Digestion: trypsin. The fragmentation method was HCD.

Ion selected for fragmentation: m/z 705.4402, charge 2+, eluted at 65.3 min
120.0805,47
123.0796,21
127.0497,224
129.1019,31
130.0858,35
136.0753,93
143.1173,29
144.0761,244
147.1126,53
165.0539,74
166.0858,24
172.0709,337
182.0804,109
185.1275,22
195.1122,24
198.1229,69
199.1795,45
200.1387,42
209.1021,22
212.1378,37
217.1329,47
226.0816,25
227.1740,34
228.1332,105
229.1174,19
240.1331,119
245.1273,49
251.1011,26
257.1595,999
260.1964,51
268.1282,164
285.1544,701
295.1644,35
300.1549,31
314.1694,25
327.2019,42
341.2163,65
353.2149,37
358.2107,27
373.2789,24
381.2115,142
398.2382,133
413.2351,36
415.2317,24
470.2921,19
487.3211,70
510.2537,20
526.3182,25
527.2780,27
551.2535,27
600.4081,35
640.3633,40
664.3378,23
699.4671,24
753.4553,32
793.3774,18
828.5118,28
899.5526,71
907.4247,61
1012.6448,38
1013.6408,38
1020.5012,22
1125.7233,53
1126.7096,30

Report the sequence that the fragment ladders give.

A precursor at m/z 705.4402 with charge 2+ means a neutral mass of 1408.866 Da.

y ions read from the C-terminal end; the starting point is water plus a proton (19.018):
y1 147.1126: +128.0948 = K
y2 260.1964: +113.0838 = L/I
y3 373.2789: +113.0825 = L/I
y4 487.3211: +114.0422 = N
y5 600.4081: +113.0870 = L/I
y6 699.4671: +99.0590 = V
y7 828.5118: +129.0447 = E
y8 899.5526: +71.0408 = A
y9 1012.6448: +113.0922 = L/I
y10 1125.7233: +113.0785 = L/I
Last y ion to MH+: 284.15 = a gap that could be Q + R

b series | from N-terminus | start H+ (1.007):
b1 172.0709: +171.0636 = N with the terminal +57.02
b2 285.1544: +113.0835 = L/I
b3 398.2382: +113.0838 = L/I

For the matched peptide, (cam)-NLLLAEVINIIK, the calculated mass is 1408.865 Da. Caveat: nothing in these steps tells L from I.

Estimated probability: 0.85
Peak annotations: y1-H2O (129.1019), y1-NH3 (130.0858), a1 (144.0761), y1 (147.1126), b1 (172.0709), internal LA (185.1275), internal LL-CO (199.1795), internal IN-CO (200.1387), internal LL (227.1740), internal IN (228.1332), internal EV (229.1174), a2 (257.1595), y2 (260.1964), b2-NH3 (268.1282), b2 (285.1544), internal AEV (300.1549), internal LAE (314.1694), internal VIN (327.2019), internal INI (341.2163), y3 (373.2789), b3-NH3 (381.2115), b3 (398.2382), internal LAEV (413.2351), y4-NH3 (470.2921), y4 (487.3211), y5 (600.4081), y6 (699.4671), y7 (828.5118), y8 (899.5526), y9 (1012.6448), y9 13C (1013.6408), y10 (1125.7233)